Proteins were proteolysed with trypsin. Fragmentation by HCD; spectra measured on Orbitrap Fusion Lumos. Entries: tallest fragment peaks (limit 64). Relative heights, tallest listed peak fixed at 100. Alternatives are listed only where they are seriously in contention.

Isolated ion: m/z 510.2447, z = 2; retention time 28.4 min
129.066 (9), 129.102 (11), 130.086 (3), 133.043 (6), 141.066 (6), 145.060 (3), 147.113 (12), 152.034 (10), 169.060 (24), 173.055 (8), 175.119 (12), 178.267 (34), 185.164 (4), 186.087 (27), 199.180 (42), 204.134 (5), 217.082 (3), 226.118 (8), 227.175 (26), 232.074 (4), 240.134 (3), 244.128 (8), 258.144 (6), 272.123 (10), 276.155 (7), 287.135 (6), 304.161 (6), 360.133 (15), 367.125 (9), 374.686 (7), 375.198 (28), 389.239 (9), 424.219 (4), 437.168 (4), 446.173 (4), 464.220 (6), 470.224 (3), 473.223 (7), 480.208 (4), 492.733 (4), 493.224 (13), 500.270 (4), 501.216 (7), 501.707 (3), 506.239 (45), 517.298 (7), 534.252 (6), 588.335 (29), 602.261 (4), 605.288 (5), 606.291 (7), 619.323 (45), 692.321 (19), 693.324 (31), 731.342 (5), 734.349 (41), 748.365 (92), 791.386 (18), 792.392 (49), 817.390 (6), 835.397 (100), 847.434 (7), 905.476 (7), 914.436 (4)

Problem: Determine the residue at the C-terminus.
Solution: Lysine, symbol K.

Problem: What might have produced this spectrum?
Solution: DGVC(cam)AQIEK
Posterior probability: 0.99

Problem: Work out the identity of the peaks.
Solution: [(147.113, "y(1)"), (276.155, "y(2)"), (389.239, "y(3)"), (517.298, "y(4)"), (588.335, "y(5)"), (748.365, "y(6)"), (374.686, "y(6)²⁺"), (847.434, "y(7)"), (424.219, "y(7)²⁺"), (173.055, "b(2)"), (272.123, "b(3)"), (129.102, "y(1)-H2O"), (130.086, "y(1)-NH3"), (258.144, "y(2)-H2O"), (500.270, "y(4)-NH3"), (731.342, "y(6)-NH3"), (145.060, "a(2)"), (244.128, "a(3)"), (360.133, "C(cam)AQ internal"), (133.043, "C(cam) immonium")]
Likely also present: GQTDLMAER/2 at m/z 510.74, with y(1) 175.119, b(2) 186.087, b(3) 287.135, y(2) 304.161, y(3) 375.198, y(4) 506.239, y(5) 619.323, y(6) 734.349, y(7) 835.397